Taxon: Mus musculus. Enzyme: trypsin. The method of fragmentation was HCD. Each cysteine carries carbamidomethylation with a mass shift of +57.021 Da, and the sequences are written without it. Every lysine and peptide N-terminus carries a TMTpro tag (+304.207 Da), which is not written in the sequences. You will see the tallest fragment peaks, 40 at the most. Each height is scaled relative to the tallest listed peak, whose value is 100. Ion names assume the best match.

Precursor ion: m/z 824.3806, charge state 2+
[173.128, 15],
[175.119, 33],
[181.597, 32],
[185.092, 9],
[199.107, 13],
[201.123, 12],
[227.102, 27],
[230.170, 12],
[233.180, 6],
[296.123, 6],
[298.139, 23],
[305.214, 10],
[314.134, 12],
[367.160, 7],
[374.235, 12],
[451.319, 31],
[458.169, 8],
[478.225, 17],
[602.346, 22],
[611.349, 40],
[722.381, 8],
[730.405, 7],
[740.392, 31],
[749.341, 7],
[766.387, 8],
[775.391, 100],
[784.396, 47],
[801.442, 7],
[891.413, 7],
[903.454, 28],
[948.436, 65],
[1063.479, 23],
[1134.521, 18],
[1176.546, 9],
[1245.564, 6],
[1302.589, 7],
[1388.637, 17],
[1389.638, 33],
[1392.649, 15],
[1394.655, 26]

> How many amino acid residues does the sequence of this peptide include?
Length: 13 residues.

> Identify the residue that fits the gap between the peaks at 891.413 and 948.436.
A residue mass of 57.021, that of glycine (G), matches the observed gap of 57.023.

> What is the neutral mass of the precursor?
Mass (neutral) 1646.747 Da, computed as (m/z − 1.00728) × 2.

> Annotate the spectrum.
y1 +R at 175.119, y4 +STD at 478.225, y7 +AAE at 749.341, y9 +AA at 891.413, y10 +G at 948.436, y12 +LD at 1176.546, b3-H3PO4 at 602.346, b5-H3PO4 at 730.405, b6-H3PO4 at 801.442, precursor-H3PO4^2 at 775.391, intact tag at 305.214

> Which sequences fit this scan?
S[+79.9663]LDGAAAAESTDR
Probability correct: 99%

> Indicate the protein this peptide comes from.
Protein 4.1 (Epb41, P48193), residues 543 to 555.

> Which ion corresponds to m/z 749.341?
m/z 749.341 is labelled y7, which refers to the last 7 residues (AAESTDR), charge 1+.

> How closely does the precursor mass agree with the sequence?
The m/z calculates to 824.3810, so the error is -0.4 ppm.